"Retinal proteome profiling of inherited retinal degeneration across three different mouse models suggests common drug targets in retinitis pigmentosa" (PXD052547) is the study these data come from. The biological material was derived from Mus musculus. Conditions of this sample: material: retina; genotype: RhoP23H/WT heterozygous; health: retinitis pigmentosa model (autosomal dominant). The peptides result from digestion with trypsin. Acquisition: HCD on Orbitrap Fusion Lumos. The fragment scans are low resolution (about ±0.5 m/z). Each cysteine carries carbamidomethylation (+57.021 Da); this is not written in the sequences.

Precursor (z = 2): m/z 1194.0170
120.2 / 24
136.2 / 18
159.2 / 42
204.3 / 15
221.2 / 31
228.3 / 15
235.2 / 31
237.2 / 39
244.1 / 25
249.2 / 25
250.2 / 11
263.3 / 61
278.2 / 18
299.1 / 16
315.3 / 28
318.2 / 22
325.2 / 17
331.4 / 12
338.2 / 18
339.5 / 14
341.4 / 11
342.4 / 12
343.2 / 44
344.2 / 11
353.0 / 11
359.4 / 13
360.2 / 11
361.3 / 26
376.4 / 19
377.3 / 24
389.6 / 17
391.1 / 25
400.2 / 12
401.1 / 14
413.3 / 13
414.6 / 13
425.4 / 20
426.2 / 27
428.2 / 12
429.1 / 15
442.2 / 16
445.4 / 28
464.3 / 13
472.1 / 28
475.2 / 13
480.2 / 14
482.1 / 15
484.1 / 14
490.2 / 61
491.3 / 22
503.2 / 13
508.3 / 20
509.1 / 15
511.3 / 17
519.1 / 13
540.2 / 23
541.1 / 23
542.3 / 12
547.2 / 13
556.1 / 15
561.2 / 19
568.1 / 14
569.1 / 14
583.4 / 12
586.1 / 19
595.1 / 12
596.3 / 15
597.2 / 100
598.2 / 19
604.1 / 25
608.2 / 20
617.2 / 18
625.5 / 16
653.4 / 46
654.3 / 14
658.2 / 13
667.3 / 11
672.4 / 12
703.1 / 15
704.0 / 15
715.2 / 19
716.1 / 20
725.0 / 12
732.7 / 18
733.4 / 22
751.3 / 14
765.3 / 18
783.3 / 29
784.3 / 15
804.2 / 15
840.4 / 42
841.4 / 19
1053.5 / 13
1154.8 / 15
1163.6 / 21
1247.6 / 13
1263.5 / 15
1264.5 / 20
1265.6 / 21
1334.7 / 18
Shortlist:
#1 VYINYYDM(ox)NAANVGWN(deam)GSTFA [98%]
Mods: oxidation on M8 and deamidation on N16; Cleavages seen: 12 of 20; From protein: Macrophage migration inhibitory factor (Mif, P34884); Protein positions: 95-115; Species: Mus musculus
Peaks accounted for: imm F = 120.2, imm Y = 136.2, imm W = 159.2, a2 = 235.2, y2 = 237.2, b2 = 263.3, y3 = 338.2, y4 = 425.4, y5 = 482.1, b4 = 490.2, b4 isotope = 491.3, y6 = 597.2, y6 isotope = 598.2, b5 = 653.4, b5 isotope = 654.3, y7 = 783.3, y7 isotope = 784.3, y8 = 840.4, y8 isotope = 841.4, y10 = 1053.5, b10 = 1263.5, b11 = 1334.7